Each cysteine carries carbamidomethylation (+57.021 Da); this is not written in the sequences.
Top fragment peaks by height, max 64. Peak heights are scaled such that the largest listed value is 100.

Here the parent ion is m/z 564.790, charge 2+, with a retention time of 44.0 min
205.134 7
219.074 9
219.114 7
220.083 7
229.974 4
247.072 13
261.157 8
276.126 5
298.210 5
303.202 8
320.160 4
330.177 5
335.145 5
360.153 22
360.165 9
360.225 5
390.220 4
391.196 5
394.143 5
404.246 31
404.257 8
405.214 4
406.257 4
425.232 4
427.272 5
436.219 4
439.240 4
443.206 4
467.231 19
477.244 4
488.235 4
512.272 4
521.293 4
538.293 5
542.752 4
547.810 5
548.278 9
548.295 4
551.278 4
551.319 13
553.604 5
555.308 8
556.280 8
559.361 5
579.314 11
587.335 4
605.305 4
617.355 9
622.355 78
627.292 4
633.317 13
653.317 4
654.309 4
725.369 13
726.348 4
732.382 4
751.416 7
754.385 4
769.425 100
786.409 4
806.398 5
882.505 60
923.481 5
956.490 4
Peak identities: y3 +VGK (303.202) | y4 +T (404.246) | y5 +F (551.319) | y6 +A (622.355) | y7 +F (769.425) | y8 +L (882.505) | b2 +DM (247.072) | b3 +L (360.153) | y7-H2O (751.416) | p-NH3++ (556.280) | int. FA (219.114) | int. LF (261.157) | int. AFT (320.160) | int. FTVG (405.214)
Likeliest peptide: DMLFAFTVGK (prob. 99%)
PTMs: none | Intensity explained: 56% | Cleavages seen: 6 of 9 | Organism: Caulobacter vibrioides | Order not shown by the fragments: D1-M2, V8-K10

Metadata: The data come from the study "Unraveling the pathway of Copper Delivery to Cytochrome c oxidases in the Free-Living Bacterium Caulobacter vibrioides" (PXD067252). The sample was obtained from Caulobacter vibrioides NA1000. Sample details: strain: NA1000; material: whole cells. Proteolytic enzyme: trypsin. Analysis was carried out on timsTOF Pro.